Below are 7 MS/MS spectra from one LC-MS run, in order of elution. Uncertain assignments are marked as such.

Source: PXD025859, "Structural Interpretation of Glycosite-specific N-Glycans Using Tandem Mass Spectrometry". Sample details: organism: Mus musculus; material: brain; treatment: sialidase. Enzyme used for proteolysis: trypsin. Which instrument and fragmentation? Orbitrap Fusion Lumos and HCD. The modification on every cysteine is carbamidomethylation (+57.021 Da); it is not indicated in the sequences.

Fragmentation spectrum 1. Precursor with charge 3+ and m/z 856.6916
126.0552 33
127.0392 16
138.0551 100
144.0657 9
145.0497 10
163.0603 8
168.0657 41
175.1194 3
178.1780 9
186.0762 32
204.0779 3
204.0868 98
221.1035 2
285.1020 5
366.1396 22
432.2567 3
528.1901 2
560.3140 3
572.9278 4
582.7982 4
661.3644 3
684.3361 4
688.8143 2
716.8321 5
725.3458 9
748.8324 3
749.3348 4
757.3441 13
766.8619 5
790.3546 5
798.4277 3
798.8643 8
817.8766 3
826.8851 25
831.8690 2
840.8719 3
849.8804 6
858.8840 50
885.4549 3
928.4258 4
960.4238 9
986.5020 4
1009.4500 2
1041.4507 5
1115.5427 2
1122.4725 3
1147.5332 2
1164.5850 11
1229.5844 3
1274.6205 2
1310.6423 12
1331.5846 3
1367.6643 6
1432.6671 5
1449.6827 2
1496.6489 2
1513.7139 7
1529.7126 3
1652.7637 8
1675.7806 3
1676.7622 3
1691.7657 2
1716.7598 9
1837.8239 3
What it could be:
1. HM(+15.99)N(+1054.37)ETSHTQGSLR 0.90
Matched intensity: 64%; Measured neutral mass: 2567.053 Da
Ions assigned: [(138.0551, "ox HexNAc fragment"), (144.0657, "ox HexNAc fragment"), (168.0657, "ox HexNAc-2H2O"), (175.1194, "y1"), (186.0762, "ox HexNAc-H2O"), (204.0868, "ox HexNAc"), (221.1035, "b2-CH4SO"), (285.1020, "b2"), (366.1396, "ox HexHexNAc"), (432.2567, "y4"), (528.1901, "ox Hex2HexNAc"), (560.3140, "y5"), (572.9278, "Y1(3+)"), (661.3644, "y6"), (688.8143, "y12(2+)"), (757.3441, "Y0(2+)"), (798.4277, "y7"), (858.8840, "Y1(2+)"), (885.4549, "y8"), (960.4238, "Y2(2+)"), (986.5020, "y9"), (1041.4507, "Y3(2+)"), (1115.5427, "y10"), (1122.4725, "Y4(2+)"), (1229.5844, "y11"), (1716.7598, "Y1")]

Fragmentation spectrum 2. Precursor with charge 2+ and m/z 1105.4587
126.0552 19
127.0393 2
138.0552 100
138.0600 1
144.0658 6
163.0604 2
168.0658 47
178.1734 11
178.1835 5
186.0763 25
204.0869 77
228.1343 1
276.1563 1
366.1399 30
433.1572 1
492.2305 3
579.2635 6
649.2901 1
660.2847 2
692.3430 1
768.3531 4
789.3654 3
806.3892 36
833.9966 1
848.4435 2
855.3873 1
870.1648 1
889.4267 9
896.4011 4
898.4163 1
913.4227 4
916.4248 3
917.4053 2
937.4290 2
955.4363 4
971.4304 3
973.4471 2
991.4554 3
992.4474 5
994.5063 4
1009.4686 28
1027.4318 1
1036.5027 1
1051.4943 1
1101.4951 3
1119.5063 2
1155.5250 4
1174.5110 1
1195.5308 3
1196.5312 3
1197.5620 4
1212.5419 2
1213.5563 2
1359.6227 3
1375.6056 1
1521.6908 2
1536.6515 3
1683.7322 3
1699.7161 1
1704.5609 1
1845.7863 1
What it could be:
1. N(+1403.51)ISSEEK 0.90
Matched intensity: 73%; Measured neutral mass: 2208.903 Da
Ions assigned: [(138.0552, "ox HexNAc fragment"), (144.0658, "ox HexNAc fragment"), (168.0658, "ox HexNAc-2H2O"), (186.0763, "ox HexNAc-H2O"), (204.0869, "ox HexNAc"), (228.1343, "b2"), (276.1563, "y2"), (366.1399, "ox HexHexNAc"), (433.1572, "int. SSEE"), (492.2305, "y4"), (579.2635, "y5"), (660.2847, "b6"), (692.3430, "y6"), (806.3892, "Y0"), (1009.4686, "Y1"), (1155.5250, "Y1+Fuc"), (1212.5419, "Y2"), (1536.6515, "Y4")]

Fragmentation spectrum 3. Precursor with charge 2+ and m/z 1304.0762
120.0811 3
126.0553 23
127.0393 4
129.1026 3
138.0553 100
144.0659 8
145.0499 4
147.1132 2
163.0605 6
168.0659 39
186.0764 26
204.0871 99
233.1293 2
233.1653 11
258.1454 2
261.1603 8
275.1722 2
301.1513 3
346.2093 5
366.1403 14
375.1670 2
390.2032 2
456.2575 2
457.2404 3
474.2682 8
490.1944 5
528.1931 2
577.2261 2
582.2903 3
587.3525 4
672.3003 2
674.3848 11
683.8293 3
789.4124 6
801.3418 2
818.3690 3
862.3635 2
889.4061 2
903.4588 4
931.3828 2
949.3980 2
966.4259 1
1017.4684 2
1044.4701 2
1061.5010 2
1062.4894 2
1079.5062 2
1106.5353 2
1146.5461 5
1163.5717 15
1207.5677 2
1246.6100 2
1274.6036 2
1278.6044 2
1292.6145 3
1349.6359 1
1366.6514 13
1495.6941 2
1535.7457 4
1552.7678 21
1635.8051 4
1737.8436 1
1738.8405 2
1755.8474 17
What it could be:
1. FLEPYN(+1054.37)DSIQAQK 0.90
Matched intensity: 83%; Measured neutral mass: 2606.138 Da
Ions assigned: [(120.0811, "imm(F)"), (129.1026, "y1-H2O"), (138.0553, "ox HexNAc fragment"), (144.0659, "ox HexNAc fragment"), (147.1132, "y1"), (168.0659, "ox HexNAc-2H2O"), (186.0764, "ox HexNAc-H2O"), (204.0871, "ox HexNAc"), (233.1653, "a2"), (258.1454, "y2-NH3"), (261.1603, "b2"), (275.1722, "y2"), (346.2093, "y3"), (366.1403, "ox HexHexNAc"), (375.1670, "int. PYN"), (390.2032, "b3"), (456.2575, "y4-H2O"), (457.2404, "y4-NH3"), (474.2682, "y4"), (490.1944, "int. PYND"), (528.1931, "ox Hex2HexNAc"), (577.2261, "int. PYNDS"), (582.2903, "y10(2+)"), (587.3525, "y5"), (674.3848, "y6"), (789.4124, "y7"), (862.3635, "b7-NH3"), (903.4588, "y8"), (949.3980, "b8-NH3"), (966.4259, "b8"), (1061.5010, "b9-H2O"), (1062.4894, "b9-NH3"), (1079.5062, "b9"), (1146.5461, "y10-NH3"), (1163.5717, "y10"), (1207.5677, "b10"), (1274.6036, "y11-H2O"), (1278.6044, "b11"), (1292.6145, "y11"), (1552.7678, "Y0"), (1755.8474, "Y1")]

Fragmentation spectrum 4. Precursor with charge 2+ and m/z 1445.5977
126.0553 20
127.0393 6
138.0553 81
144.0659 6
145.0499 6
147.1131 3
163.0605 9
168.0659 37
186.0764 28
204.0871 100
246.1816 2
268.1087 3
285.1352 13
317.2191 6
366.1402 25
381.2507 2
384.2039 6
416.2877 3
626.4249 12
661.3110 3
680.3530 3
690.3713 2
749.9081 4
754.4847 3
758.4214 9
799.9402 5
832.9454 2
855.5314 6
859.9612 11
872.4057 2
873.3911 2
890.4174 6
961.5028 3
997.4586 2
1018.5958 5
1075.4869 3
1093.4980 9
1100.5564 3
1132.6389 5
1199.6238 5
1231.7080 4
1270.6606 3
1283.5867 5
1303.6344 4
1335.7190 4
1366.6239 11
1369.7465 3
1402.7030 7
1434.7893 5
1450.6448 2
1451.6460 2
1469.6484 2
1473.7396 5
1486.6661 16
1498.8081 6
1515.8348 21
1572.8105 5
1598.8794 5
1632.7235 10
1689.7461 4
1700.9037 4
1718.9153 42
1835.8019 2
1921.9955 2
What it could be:
1. N(+1606.59)ATGMEVGWYR 0.90
Matched intensity: 50%; Measured neutral mass: 2889.181 Da
Ions assigned: [(138.0553, "ox HexNAc fragment"), (144.0659, "ox HexNAc fragment"), (168.0659, "ox HexNAc-2H2O"), (186.0764, "ox HexNAc-H2O"), (204.0871, "ox HexNAc"), (366.1402, "ox HexHexNAc"), (680.3530, "y5"), (997.4586, "y8"), (1283.5867, "Y0"), (1486.6661, "Y1"), (1632.7235, "Y1+Fuc"), (1689.7461, "Y2"), (1835.8019, "Y2+Fuc")]

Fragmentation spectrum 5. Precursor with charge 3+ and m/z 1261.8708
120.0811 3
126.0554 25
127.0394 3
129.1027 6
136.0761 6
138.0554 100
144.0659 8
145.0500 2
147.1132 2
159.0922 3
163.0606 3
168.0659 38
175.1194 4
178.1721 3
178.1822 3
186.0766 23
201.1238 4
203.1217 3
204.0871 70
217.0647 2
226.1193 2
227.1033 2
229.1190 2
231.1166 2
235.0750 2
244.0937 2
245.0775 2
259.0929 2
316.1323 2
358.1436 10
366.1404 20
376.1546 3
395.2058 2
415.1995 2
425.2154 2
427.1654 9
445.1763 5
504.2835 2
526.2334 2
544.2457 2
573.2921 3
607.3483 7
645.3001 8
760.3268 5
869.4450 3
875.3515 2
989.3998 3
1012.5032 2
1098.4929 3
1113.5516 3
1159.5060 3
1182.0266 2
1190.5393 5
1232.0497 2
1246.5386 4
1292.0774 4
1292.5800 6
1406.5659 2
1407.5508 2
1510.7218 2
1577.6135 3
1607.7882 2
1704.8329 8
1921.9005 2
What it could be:
1. FKLDWLGNCSGLNDDSYGYR carrying about 1404 Da of N-glycan of unsettled composition 0.90
Measured neutral mass: 3782.591 Da
Ions assigned: [(120.0811, "imm(F)"), (136.0761, "imm(Y)"), (138.0554, "ox HexNAc fragment"), (144.0659, "ox HexNAc fragment"), (159.0922, "imm(W)"), (168.0659, "ox HexNAc-2H2O"), (175.1194, "y1"), (186.0766, "ox HexNAc-H2O"), (201.1238, "int. LD-CO"), (204.0871, "ox HexNAc"), (229.1190, "int. LD"), (366.1404, "ox HexHexNAc"), (395.2058, "y3"), (415.1995, "int. LDW"), (504.2835, "b4"), (645.3001, "y5"), (760.3268, "y6"), (875.3515, "y7"), (989.3998, "y8"), (1159.5060, "y10"), (1190.5393, "Y0(2+)"), (1246.5386, "y11"), (1292.0774, "Y1(2+)"), (1292.5800, "Y1(2+) isotope"), (1406.5659, "y12")]

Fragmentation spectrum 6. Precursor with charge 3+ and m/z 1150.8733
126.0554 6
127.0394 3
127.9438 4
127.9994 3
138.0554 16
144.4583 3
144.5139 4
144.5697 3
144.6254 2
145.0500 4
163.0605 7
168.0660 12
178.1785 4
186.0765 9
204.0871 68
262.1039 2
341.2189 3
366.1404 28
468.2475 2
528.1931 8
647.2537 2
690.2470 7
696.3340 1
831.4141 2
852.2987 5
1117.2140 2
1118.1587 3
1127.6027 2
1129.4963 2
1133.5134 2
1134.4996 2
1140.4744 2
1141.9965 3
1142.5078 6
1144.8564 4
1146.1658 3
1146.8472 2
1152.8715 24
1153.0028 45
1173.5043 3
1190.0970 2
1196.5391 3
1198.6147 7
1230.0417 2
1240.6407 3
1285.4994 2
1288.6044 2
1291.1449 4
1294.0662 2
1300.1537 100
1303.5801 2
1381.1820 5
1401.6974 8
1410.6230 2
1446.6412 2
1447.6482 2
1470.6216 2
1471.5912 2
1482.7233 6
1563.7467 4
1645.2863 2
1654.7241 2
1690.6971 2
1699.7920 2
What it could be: not identified
Measured neutral mass: 3449.598 Da

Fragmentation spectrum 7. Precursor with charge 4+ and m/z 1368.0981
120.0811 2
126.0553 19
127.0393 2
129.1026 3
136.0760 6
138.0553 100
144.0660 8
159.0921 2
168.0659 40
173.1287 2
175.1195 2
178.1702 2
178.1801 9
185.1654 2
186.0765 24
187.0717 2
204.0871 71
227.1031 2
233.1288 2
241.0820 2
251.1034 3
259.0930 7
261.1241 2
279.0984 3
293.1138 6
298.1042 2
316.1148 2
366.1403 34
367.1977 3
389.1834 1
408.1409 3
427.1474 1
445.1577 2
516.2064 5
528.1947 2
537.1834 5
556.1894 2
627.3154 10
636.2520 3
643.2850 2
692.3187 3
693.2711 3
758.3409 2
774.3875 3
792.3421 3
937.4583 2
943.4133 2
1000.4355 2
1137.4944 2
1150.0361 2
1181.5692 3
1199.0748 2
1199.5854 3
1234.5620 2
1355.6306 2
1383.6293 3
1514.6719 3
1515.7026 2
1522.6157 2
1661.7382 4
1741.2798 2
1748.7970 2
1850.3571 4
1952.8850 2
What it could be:
1. RDEDAENLGHFVMFPANGSIDLMYFPYYGK carrying about 1972 Da of N-glycan of unsettled composition, taking the precursor as the M+1 isotope peak 0.90
Measured neutral mass: 5468.363 Da
Ions assigned: [(120.0811, "imm(F)"), (129.1026, "y1-H2O"), (136.0760, "imm(Y)"), (138.0553, "ox HexNAc fragment"), (144.0660, "ox HexNAc fragment"), (168.0659, "ox HexNAc-2H2O"), (186.0765, "ox HexNAc-H2O"), (187.0717, "int. DA"), (204.0871, "ox HexNAc"), (233.1288, "int. PY-CO"), (261.1241, "int. PY"), (298.1042, "int. EDA-H2O"), (316.1148, "int. EDA"), (366.1403, "ox HexHexNAc"), (367.1977, "y3"), (445.1577, "int. EDAE"), (516.2064, "b4"), (528.1947, "ox Hex2HexNAc"), (627.3154, "y5"), (692.3187, "b12(2+)"), (774.3875, "y6"), (943.4133, "b8"), (1000.4355, "b9"), (1137.4944, "b10"), (1181.5692, "y9"), (1355.6306, "a12"), (1383.6293, "b12"), (1514.6719, "b13"), (1661.7382, "b14"), (1748.7970, "Y0(2+)"), (1850.3571, "Y1(2+)")]